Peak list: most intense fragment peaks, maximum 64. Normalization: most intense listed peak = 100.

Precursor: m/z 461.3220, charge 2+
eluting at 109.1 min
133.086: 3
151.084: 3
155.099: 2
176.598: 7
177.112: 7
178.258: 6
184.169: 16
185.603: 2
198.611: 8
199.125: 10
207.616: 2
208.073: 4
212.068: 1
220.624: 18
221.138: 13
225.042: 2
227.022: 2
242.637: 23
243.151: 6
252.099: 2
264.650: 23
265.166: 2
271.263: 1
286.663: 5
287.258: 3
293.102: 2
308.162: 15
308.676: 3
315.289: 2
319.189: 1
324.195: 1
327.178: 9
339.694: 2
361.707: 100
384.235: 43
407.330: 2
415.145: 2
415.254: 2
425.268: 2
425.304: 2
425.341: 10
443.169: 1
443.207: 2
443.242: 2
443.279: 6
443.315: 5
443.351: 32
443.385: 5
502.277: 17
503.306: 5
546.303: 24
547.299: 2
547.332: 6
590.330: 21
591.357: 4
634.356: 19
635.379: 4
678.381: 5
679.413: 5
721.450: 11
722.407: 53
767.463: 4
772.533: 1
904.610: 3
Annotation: none made
ID: no confident match

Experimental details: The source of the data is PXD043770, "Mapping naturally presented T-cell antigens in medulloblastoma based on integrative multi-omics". The sample originates from Homo sapiens. Sample details: material: brain tumor tissue; clinical group: medulloblastoma; extract: HLA class I immunoprecipitation (W6/32). Which protease was used? None; the peptides were measured undigested. The instrument in this experiment was Orbitrap Fusion Lumos; ions were fragmented by CID.